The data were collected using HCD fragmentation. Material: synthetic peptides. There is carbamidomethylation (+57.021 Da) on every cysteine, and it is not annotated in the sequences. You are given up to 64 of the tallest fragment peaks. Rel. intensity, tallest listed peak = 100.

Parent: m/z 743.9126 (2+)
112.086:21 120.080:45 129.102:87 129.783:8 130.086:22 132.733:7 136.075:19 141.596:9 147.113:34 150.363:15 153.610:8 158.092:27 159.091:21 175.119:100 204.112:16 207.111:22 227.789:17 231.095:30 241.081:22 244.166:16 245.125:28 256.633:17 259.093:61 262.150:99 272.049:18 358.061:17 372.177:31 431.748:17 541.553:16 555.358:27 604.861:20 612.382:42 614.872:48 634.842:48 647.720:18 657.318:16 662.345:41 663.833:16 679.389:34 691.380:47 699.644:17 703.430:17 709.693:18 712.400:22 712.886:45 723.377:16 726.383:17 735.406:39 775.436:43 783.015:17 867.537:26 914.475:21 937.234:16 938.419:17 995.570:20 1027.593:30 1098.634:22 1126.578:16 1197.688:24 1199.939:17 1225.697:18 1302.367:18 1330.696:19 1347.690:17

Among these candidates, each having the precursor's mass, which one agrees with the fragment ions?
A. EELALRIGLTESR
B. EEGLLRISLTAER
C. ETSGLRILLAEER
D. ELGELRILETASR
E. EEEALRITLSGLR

Option A. The counts of b and y ions that match are 11 for A, 4 for B, 3 for C, 4 for D and 4 for E.

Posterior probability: 99%
Labelled peaks: 175.119 y1, 262.150 y2, 259.093 b2, 614.872 y11^2, 775.436 y7, 662.345 y6, 735.406 precursor-NH3^2, 679.389 y12^2, 372.177 b3, 231.095 a2, 1027.593 y9-NH3, 245.125 y2-NH3, 158.092 y1-NH3, 1197.688 a11, 1098.634 y10-NH3, 241.081 b2-H2O, 712.400 b6, 112.086 immonium R-NH3, 995.570 b9, 1225.697 b11